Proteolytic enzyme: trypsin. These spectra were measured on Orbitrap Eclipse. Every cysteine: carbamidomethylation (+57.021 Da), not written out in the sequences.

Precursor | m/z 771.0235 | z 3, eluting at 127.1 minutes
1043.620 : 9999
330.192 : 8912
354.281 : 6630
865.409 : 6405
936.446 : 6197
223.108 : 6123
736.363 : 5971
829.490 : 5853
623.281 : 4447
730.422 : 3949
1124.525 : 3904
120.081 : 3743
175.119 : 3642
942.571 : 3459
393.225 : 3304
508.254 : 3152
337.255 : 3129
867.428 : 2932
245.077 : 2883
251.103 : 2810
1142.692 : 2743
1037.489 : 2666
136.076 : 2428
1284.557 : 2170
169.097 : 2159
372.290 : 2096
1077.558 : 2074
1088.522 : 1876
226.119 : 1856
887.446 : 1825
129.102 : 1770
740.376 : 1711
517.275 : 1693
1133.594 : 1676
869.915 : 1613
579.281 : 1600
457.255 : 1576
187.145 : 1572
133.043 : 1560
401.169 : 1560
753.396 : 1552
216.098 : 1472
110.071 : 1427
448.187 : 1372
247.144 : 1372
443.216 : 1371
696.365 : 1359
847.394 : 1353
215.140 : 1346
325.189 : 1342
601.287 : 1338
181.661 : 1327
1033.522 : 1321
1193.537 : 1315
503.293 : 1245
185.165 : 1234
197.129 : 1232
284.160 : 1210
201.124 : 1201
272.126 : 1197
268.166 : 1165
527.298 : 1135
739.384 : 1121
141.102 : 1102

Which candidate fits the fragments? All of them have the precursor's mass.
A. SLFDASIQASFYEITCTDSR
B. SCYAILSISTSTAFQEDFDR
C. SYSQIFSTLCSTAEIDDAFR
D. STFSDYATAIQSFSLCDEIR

Choice C, SYSQIFSTLCSTAEIDDAFR. Matched b and y ions stand at 2 for A, 1 for B, 12 for C and 1 for D.

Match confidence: 99%
Fragment annotation:
120.081: imm(F)
133.043: imm(C(cam))
136.076: imm(Y)
175.119: y1
223.108: a2
251.103: b2
393.225: y3
448.187: b4-H2O
508.254: y4
579.281: b5
623.281: y5
736.363: y6
847.394: y7-H2O
865.409: y7
936.446: y8
1037.489: y9
1124.525: y10
1284.557: y11